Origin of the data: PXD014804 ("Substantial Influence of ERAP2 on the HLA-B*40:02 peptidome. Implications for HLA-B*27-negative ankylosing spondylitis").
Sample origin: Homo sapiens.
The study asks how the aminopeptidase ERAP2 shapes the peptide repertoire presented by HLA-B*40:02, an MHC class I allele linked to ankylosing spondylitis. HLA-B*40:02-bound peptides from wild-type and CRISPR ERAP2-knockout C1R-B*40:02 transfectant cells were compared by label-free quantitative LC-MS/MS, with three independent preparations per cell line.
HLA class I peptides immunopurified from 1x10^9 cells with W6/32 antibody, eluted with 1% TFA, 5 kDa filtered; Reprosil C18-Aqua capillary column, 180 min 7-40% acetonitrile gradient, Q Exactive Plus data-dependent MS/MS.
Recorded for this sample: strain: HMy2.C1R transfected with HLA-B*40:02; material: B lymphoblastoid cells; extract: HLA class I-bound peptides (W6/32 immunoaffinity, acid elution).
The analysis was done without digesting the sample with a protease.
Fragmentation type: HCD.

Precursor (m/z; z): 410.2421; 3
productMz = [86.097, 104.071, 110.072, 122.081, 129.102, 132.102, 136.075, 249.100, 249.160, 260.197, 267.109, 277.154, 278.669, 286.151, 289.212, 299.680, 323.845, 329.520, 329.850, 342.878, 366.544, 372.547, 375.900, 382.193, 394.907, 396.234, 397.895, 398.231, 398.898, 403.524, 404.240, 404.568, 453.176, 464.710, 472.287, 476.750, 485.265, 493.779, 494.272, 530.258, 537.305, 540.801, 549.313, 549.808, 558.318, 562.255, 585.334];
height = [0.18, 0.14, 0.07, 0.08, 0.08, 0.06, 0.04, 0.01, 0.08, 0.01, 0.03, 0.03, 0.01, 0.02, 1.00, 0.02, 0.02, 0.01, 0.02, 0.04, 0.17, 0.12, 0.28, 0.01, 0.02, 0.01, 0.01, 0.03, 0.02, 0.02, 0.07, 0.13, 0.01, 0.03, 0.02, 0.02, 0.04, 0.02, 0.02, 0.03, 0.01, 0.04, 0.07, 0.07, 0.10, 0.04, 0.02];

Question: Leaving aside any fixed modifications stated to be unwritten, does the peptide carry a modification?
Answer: None.

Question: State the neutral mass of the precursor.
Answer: It comes to 1227.704 Da, via (m/z − 1.00728) × 3.

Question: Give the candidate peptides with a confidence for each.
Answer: RERRELEKL
Match probability: 95%

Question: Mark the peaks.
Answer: [(86.10, "imm. L/I"), (132.10, "y1"), (260.20, "y2"), (286.15, "b2"), (299.68, "b4++"), (404.24, "parent-H2O+++"), (404.57, "parent-NH3+++"), (472.29, "y7++"), (476.75, "b7-NH3++"), (485.27, "b7++"), (540.80, "b8-NH3++"), (549.31, "b8++")]

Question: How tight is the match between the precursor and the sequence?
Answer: The calculated m/z equals 410.2422; accordingly, the error equals -0.2 ppm.